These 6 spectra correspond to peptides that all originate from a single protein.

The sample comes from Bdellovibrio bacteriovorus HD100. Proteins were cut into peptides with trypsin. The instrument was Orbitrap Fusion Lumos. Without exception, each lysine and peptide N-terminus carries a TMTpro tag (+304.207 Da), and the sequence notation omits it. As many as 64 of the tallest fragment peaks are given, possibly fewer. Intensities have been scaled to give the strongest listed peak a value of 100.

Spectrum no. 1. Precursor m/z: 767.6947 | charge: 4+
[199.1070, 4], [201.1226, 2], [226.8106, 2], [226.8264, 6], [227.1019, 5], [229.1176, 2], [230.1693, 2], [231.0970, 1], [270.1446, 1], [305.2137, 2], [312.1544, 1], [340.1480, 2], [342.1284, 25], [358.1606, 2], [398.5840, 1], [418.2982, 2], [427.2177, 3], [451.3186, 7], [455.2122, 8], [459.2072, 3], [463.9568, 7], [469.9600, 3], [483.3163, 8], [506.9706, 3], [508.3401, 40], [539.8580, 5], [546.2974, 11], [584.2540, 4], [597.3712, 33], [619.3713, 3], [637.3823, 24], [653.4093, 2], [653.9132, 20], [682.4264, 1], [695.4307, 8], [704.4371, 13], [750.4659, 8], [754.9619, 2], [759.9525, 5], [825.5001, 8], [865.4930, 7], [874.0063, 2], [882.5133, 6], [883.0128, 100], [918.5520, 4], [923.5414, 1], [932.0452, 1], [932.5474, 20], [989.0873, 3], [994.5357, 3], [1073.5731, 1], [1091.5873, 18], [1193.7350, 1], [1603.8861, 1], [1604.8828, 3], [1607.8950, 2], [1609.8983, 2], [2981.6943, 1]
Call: IKDLDITELDVLPEDLEGK [99%]
Marked peaks: [(451.32, "y1"), (508.34, "y2"), (637.38, "y3"), (750.47, "y4"), (865.49, "y5"), (994.54, "y6"), (1091.59, "y7"), (546.30, "y7 2+"), (418.30, "b1"), (483.32, "b3 2+"), (539.86, "b4 2+"), (1193.74, "b5"), (597.37, "b5 2+"), (653.91, "b6 2+"), (704.44, "b7 2+"), (825.50, "b9 2+"), (883.01, "b10 2+"), (932.55, "b11 2+"), (989.09, "b12 2+"), (619.37, "y3-H2O"), (1073.57, "y7-H2O"), (695.43, "b7-H2O 2+"), (759.95, "b8-H2O 2+"), (874.01, "b10-H2O 2+"), (923.54, "b11-H2O 2+"), (199.11, "int(PE-CO)"), (201.12, "int(DL-CO)"), (227.10, "int(PE)"), (229.12, "int(DL)"), (231.10, "int(TE)"), (340.15, "int(ELD-H2O)"), (342.13, "int(PED)"), (358.16, "int(ELD)"), (455.21, "int(LPED)"), (459.21, "int(DITE)"), (584.25, "int(PEDLE)"), (305.21, "tag ion")]

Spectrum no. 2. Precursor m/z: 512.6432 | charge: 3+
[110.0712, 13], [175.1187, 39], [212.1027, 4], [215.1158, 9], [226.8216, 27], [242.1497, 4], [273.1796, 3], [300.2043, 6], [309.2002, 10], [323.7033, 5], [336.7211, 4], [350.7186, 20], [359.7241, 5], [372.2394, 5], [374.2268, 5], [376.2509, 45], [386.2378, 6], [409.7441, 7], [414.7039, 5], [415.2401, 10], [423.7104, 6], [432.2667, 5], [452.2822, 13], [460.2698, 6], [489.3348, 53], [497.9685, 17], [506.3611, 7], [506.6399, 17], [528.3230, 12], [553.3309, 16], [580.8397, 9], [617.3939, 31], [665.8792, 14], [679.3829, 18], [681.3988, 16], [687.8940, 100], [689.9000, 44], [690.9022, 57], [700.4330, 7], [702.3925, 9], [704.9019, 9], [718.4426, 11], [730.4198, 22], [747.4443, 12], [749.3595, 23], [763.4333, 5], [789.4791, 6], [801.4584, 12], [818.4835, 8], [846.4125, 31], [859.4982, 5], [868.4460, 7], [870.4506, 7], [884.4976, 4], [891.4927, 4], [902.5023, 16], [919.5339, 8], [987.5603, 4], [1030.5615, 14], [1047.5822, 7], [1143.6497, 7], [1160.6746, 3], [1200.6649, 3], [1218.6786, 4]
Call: AIQTATTITRR [99%]
Marked peaks: [(175.12, "y1"), (432.27, "y3"), (273.18, "y4 2+"), (323.70, "y5 2+"), (747.44, "y6"), (374.23, "y6 2+"), (818.48, "y7"), (409.74, "y7 2+"), (919.53, "y8"), (460.27, "y8 2+"), (1047.58, "y9"), (1160.67, "y10"), (580.84, "y10 2+"), (376.25, "b1"), (489.33, "b2"), (617.39, "b3"), (718.44, "b4"), (789.48, "b5"), (415.24, "y3-NH3"), (528.32, "y4-NH3"), (730.42, "y6-NH3"), (801.46, "y7-NH3"), (902.50, "y8-NH3"), (1030.56, "y9-NH3"), (1143.65, "y10-NH3"), (700.43, "b4-H2O"), (506.64, "p-H2O 3+"), (242.15, "int(IQ)")]

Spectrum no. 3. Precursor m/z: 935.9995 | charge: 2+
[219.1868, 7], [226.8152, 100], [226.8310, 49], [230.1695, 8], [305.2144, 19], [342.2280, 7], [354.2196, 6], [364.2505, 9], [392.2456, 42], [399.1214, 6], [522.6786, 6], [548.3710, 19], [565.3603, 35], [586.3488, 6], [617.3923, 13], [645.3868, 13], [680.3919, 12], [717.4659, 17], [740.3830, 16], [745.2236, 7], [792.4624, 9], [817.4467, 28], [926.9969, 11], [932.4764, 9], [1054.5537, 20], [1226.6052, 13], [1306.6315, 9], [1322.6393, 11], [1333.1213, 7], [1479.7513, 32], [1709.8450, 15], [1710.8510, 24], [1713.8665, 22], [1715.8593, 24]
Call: SPGVFFDHDGGK [99%]
Marked peaks: [(565.36, "y3"), (680.39, "y4"), (817.45, "y5"), (932.48, "y6"), (1226.61, "y8"), (1479.75, "y11"), (740.38, "y11 2+"), (392.25, "b1"), (645.39, "b4"), (792.46, "b5"), (1054.55, "b7"), (1306.63, "b9"), (364.25, "a1"), (617.39, "a4"), (927.00, "p-H2O 2+"), (305.21, "tag ion")]

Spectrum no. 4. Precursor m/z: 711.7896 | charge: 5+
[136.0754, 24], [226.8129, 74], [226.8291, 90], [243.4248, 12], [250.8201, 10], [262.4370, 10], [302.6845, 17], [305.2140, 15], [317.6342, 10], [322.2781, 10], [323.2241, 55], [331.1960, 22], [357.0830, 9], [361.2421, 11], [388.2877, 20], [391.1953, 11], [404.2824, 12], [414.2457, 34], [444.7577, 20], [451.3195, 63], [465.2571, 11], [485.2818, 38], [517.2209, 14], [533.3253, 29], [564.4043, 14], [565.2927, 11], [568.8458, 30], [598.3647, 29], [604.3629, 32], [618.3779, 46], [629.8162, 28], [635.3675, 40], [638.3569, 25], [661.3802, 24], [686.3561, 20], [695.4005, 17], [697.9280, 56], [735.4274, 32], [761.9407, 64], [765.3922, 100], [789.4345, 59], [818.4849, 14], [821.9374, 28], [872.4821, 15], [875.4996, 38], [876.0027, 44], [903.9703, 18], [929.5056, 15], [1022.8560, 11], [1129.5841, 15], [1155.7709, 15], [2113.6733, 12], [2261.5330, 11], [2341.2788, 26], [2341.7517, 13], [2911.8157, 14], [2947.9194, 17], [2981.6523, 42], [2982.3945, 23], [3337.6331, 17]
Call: VEAGQVSKDINYLSALEEAGHHIAPAAR [99%]
Marked peaks: [(414.25, "y4"), (485.28, "y5"), (598.36, "y6"), (735.43, "y7"), (872.48, "y8"), (929.51, "y9"), (465.26, "y9 2+"), (1129.58, "y11"), (565.29, "y11 2+"), (629.82, "y12 2+"), (686.36, "y13 2+"), (765.39, "y15 2+"), (821.94, "y16 2+"), (404.28, "b1"), (533.33, "b2"), (604.36, "b3"), (661.38, "b4"), (789.43, "b5"), (761.94, "b9 2+"), (818.48, "b10 2+"), (875.50, "b11 2+"), (391.20, "int(INY)"), (635.37, "int(SKD)"), (136.08, "imm(Y)"), (305.21, "tag ion"), (876.00, "b11 2+ 13C")]

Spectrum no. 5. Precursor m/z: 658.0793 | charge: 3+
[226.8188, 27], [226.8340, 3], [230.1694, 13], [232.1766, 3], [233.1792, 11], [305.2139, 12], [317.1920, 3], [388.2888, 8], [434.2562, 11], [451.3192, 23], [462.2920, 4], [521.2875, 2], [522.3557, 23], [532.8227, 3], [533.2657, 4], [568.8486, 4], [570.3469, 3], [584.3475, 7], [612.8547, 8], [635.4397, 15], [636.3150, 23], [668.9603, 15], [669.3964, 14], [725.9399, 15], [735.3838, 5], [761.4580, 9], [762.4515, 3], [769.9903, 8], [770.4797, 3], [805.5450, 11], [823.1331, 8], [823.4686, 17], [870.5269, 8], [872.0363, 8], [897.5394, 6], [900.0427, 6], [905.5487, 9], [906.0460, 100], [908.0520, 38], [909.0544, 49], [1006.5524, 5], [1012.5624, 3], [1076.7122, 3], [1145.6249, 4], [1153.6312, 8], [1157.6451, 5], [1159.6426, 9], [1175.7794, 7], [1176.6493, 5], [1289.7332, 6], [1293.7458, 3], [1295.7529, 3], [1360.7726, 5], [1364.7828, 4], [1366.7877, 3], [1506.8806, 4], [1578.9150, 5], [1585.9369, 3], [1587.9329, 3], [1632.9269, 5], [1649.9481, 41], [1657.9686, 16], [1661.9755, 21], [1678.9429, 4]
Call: ESDVKGLLAK [99%]
Marked peaks: [(451.32, "y1"), (522.36, "y2"), (635.44, "y3"), (805.55, "y5"), (668.96, "y7 2+"), (769.99, "y9 2+"), (434.26, "b1"), (521.29, "b2"), (636.32, "b3"), (735.38, "b4"), (584.35, "b5 2+"), (612.85, "b6 2+"), (669.40, "b7 2+"), (725.94, "b8 2+"), (761.46, "b9 2+"), (305.21, "tag ion")]

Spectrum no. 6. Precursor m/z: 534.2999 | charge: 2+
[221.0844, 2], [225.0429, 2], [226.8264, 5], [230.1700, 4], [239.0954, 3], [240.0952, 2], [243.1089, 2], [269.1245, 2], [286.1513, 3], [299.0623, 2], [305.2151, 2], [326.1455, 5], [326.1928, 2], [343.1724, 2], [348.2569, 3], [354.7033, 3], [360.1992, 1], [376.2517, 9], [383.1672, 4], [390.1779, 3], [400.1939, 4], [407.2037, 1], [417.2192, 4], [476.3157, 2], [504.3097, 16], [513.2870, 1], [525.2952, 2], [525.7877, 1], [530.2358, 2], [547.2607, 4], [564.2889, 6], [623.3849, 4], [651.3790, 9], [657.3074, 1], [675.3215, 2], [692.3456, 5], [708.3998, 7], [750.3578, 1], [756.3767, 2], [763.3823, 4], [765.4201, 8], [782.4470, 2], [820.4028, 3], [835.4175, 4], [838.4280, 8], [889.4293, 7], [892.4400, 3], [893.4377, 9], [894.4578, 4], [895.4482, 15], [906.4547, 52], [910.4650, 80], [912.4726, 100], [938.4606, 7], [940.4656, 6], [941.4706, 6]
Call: AQFGGQR [99%]
Marked peaks: [(360.20, "y3"), (417.22, "y4"), (564.29, "y5"), (692.35, "y6"), (376.25, "b1"), (504.31, "b2"), (651.38, "b3"), (708.40, "b4"), (765.42, "b5"), (286.15, "y2-NH3"), (343.17, "y3-NH3"), (400.19, "y4-NH3"), (547.26, "y5-NH3"), (675.32, "y6-NH3"), (348.26, "a1"), (476.32, "a2"), (623.38, "a3"), (525.30, "p-H2O 2+"), (525.79, "p-NH3 2+"), (243.11, "int(GGQ)"), (390.18, "int(QFGG)"), (305.22, "tag ion")]

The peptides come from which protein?
DNA-directed RNA polymerase subunit beta (rpoB, Q6MJ09).

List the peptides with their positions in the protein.
SPGVFFDHDGGK (170-181), IKDLDITELDVLPEDLEGK (297-315), VEAGQVSKDINYLSALEEAGHHIAPAAR (617-644), AIQTATTITRR (651-661), ESDVKGLLAK (1229-1238), AQFGGQR (1300-1306).

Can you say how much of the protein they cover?
6% (87 of 1412 residues).